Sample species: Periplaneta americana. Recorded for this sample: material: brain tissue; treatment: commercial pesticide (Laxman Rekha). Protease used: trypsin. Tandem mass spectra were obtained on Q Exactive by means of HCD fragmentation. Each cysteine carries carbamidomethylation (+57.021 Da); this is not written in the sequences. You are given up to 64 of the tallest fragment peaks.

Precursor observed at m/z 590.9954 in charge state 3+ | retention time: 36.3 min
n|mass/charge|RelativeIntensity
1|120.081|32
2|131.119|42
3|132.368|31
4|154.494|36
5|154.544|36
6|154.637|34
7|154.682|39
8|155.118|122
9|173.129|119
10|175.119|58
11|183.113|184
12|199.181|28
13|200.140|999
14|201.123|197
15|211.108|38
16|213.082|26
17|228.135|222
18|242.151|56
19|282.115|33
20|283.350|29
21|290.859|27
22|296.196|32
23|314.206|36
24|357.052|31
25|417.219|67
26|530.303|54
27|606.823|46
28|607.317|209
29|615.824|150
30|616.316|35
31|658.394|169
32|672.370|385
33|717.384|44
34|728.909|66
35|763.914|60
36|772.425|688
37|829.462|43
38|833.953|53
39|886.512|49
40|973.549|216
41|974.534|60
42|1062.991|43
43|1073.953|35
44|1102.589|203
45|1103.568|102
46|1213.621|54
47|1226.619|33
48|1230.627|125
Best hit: NISLLQESLDKINQR
Match probability: 99%
Not ruled out: n/a
Error: +0.5 ppm | Bonds covered: 11 of 14 | Residues whose order the peaks leave open: N1-I2, L9-D10, N13-Q14
Peak assignments: 173.129 internal IS-CO; 175.119 y1; 183.113 internal IS-H2O; 200.140 a2; 201.123 internal IS; 211.108 b2-NH3; 228.135 b2; 242.151 internal LQ; 296.196 internal ISL-H2O; 314.206 internal ISL; 417.219 y3; 530.303 y4; 606.823 y10-H2O++; 607.317 y10-NH3++; 615.824 y10++; 658.394 y5; 672.370 y11++; 728.909 y12++; 763.914 y13-NH3++; 772.425 y13++; 886.512 y7; 973.549 y8; 1102.589 y9; 1213.621 y10-NH3; 1230.627 y10